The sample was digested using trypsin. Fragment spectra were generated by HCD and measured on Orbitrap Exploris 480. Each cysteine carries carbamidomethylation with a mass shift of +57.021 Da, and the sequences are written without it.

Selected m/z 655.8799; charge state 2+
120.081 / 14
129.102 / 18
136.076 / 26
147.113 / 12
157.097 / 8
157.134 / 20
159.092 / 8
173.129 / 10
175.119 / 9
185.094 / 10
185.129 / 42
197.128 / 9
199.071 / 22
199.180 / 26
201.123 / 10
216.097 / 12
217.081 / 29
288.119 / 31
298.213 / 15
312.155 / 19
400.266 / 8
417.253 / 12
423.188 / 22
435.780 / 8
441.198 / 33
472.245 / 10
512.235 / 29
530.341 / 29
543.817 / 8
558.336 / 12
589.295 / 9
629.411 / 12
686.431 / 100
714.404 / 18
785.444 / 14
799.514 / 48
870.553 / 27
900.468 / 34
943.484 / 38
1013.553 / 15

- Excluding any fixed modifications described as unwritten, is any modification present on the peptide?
  The answer is no.

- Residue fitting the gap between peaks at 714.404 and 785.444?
  The interval measures 71.040 and matches alanine (A), residue mass 71.037.

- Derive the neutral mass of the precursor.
  M = (m/z − 1.00728) × 2 = 1309.745 Da.

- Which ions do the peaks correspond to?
  147.113  y1 +K
714.404  y6
785.444  y7 +A
900.468  y8 +D
1013.553  y9 +I
185.129  b2 +IA
298.213  b3 +L
129.102  y1-H2O
157.134  a2

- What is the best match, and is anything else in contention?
  IALIDAPLEVEK (confidence 99%)

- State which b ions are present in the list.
  b2 and b3.

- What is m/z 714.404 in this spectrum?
  The ion y6 accounts for m/z 714.404: the last 6 residues (PLEVEK), charge 1+.